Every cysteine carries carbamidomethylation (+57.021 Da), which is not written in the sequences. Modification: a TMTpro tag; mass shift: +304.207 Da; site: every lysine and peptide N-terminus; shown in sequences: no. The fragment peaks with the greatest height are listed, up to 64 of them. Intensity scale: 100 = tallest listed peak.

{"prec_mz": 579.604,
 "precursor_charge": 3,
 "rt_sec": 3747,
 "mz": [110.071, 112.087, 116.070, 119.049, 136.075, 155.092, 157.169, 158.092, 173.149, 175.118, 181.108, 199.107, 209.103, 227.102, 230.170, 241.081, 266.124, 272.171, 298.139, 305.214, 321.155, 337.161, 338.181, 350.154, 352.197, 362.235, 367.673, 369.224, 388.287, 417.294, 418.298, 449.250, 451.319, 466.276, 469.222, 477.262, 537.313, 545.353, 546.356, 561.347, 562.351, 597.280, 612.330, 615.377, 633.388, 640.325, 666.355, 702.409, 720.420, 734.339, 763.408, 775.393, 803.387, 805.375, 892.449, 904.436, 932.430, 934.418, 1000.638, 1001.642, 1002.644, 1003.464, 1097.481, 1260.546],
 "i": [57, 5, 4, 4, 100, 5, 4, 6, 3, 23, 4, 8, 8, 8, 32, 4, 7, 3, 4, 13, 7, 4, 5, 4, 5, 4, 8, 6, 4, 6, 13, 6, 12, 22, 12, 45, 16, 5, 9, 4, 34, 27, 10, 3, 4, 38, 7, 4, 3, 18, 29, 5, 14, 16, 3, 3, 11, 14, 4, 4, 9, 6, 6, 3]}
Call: GDYYEAHQMYR
Estimated confidence: 0.99
PTMs: only the fixed ones; Calculated monoisotopic mass: 1735.7949 Da; Matched intensity: 62%; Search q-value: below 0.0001; Organism: Homo sapiens
Peak annotations:
- y1, 175.118
- y2, 338.181
- y3, 469.222
- y4, 597.280
- y5, 734.339
- y5²⁺, 367.673
- y6, 805.375
- y7, 934.418
- y8, 1097.481
- y9, 1260.546
- b1, 362.235
- b2, 477.262
- b3, 640.325
- b4, 803.387
- b5, 932.430
- b6, 1003.464
- y1-NH3, 158.092
- y2-NH3, 321.155
- a3, 612.330
- a4, 775.393
- a5, 904.436
- internal AH-CO, 181.108
- internal AH, 209.103
- internal HQ, 266.124
- internal AHQ, 337.161
- imm. H, 110.071
- imm. R-NH3, 112.087
- imm. Y, 136.075
- intact tag, 305.214

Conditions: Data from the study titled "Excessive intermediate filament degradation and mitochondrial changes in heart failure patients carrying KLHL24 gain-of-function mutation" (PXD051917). Sample origin: Homo sapiens. The proteins were cleaved with trypsin. Acquisition details: instrument Orbitrap Exploris 480, fragmentation HCD.